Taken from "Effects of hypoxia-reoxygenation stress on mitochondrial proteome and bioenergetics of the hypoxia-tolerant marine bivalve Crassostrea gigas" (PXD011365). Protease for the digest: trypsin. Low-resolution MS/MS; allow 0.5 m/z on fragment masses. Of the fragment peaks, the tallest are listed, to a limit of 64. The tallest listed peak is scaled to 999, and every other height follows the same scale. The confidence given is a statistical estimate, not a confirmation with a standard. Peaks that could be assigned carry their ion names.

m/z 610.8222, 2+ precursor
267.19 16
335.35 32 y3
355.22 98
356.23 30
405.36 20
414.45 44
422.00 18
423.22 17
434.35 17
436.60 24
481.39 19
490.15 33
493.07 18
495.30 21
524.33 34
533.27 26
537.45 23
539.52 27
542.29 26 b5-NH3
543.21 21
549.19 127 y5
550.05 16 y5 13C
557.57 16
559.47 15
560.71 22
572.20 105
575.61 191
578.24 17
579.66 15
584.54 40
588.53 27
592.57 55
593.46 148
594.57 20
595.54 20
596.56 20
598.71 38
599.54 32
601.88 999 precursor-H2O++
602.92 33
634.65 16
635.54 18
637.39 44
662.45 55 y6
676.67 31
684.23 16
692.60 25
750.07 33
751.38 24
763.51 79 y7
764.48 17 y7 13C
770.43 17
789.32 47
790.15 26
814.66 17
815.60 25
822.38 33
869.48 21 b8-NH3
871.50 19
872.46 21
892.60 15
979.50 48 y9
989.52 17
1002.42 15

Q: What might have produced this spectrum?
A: QLSETIDVTSK
Match probability: 0.99